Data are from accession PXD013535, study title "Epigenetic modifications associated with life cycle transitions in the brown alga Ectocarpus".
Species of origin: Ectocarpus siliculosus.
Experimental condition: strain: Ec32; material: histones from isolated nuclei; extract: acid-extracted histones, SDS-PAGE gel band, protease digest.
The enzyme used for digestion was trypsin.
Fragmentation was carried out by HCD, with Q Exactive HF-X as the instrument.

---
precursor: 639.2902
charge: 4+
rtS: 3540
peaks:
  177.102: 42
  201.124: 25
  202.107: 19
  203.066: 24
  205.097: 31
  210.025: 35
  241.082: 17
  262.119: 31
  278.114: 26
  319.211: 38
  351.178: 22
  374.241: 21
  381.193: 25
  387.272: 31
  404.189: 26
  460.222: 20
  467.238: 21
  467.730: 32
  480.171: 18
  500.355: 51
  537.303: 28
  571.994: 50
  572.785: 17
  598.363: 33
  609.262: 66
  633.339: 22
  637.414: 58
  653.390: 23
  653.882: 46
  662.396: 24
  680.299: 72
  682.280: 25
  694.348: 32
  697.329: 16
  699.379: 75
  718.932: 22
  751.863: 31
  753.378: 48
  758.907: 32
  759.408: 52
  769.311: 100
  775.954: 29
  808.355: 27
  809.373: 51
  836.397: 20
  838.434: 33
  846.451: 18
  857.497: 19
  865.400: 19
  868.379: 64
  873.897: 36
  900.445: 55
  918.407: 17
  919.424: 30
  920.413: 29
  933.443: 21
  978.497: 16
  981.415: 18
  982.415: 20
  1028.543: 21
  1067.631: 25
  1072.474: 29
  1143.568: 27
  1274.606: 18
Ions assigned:
y4	374.241
y5	537.303
y7	753.378
y8	900.445
y9	1028.543
y10	1143.568
y11	1274.606
y12(2+)	694.348
y13(2+)	751.863
y14(2+)	809.373
y15(2+)	873.897
b3	351.178
b5	609.262
b6	680.299
b7	808.355
Possible identities:
1. NVHEEAQEDDIMDKFSEYGAVK, confident
Calculated mass: 2553.1329 Da
Precursor error: -0.5 ppm
Share of listed intensity explained: 27%
Backbone bonds with an ion: 14 of 21
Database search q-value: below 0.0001
Protein's organism: Ectocarpus siliculosus